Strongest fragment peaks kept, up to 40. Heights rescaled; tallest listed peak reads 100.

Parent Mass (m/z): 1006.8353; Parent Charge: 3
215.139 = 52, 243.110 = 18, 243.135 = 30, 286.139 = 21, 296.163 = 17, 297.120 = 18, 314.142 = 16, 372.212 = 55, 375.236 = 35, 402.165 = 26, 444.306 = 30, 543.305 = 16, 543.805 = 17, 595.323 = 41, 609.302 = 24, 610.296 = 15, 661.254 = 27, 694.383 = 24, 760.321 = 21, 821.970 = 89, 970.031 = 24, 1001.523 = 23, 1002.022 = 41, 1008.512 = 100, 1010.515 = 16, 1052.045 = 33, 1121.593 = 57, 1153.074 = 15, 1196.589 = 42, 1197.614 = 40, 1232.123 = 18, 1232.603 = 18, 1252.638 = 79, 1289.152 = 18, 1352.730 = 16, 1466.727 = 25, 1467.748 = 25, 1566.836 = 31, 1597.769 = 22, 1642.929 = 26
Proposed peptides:
#1 ELAQNASSDTPM(ox)DPVTFIQTLPSDLRR (90%)
Modified residues: oxidation on M12
Precursor mass error: +2.5 ppm
Share of listed intensity explained: 43%
Cleavages seen: 11 of 26
Protein: E3 ubiquitin-protein ligase HUWE1 (Huwe1, Q7TMY8)
Location: 3045-3071
Organism: Mus musculus
Observed mass: 3017.484 Da
Fragment annotation: 444.306 is y3, 372.212 is y6++, 543.305 is y9++, 1642.929 is y14, 821.970 is y14++, 1001.523 is y17++, 1052.045 is y18++, 1153.074 is y20++, 1196.589 is y21++, 1232.123 is y22++, 1289.152 is y23++, 243.135 is b2, 296.163 is b3-H2O, 609.302 is b6-H2O, 215.139 is a2, 543.805 is y9++ 13C, 1002.022 is y17++ 13C

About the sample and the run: The sample analysed here came from Mus musculus. Protease for the digest: trypsin. For these measurements the instrument was Q Exactive Plus and fragmentation was done by HCD.